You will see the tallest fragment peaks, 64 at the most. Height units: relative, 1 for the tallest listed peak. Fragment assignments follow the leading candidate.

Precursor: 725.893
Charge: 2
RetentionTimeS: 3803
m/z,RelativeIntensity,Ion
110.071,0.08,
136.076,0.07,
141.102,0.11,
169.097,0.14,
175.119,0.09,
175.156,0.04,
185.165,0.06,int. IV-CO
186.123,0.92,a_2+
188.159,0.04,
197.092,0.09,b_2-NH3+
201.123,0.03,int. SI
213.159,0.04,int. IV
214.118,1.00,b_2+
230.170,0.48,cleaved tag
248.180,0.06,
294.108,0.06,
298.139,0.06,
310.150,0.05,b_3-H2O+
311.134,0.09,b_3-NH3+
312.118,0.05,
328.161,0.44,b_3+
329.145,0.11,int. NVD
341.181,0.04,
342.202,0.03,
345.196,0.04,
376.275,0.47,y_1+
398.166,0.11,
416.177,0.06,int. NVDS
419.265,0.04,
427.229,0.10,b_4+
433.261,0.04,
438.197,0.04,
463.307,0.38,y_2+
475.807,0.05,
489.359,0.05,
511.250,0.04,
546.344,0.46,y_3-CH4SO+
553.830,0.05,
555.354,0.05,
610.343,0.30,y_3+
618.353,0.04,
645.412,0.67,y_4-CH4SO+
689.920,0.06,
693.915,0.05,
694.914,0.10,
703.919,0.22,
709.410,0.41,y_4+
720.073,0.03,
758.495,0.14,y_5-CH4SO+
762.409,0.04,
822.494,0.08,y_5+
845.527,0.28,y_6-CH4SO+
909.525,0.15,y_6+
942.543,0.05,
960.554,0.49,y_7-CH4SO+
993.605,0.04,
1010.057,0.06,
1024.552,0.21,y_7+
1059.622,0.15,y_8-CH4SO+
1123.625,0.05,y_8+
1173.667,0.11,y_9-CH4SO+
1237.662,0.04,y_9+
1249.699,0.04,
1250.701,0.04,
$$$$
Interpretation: NVNVDSIVM[+15.9949]SK[+229.1629]
Match confidence: near certain, 99%
Chemical formula: C58[13C]4H108N15[15N]O21S | Matched intensity: 78% | Species: Plasmodium falciparum | Neutral mass: 1449.771 Da

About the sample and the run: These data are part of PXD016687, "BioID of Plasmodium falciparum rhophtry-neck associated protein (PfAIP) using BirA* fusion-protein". Organism: Plasmodium falciparum. Digested with trypsin.